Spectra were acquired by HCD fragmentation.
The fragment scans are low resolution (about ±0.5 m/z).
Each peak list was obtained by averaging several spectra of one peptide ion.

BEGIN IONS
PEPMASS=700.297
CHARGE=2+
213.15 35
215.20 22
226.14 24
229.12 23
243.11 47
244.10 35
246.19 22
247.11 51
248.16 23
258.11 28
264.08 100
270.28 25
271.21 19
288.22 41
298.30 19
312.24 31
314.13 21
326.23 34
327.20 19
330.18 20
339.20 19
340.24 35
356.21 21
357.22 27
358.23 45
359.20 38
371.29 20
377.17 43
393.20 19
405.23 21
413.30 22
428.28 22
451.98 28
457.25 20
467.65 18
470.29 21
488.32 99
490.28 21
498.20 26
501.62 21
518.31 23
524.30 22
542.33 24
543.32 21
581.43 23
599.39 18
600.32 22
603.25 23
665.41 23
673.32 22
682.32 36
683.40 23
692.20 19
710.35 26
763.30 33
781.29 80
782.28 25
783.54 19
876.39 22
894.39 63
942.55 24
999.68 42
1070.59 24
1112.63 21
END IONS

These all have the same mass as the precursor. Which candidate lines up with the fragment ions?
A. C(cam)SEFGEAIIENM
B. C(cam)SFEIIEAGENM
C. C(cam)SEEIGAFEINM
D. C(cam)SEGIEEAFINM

Answer A: C(cam)SEFGEAIIENM.

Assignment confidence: almost certain
Fragment matches: 264.08 = y(2) | 781.29 = b(7) | 894.39 = b(8) | 247.11 = y(2)-NH3 | 377.17 = b(3) | 763.30 = b(7)-H2O | 710.35 = b(6) | 782.28 = b(7) 13C | 524.30 = b(4) | 876.39 = y(8) or b(8)-H2O | 673.32 = y(6)-NH3 | 246.19 = y(2)-H2O | 692.20 = b(6)-H2O | 393.20 = y(3)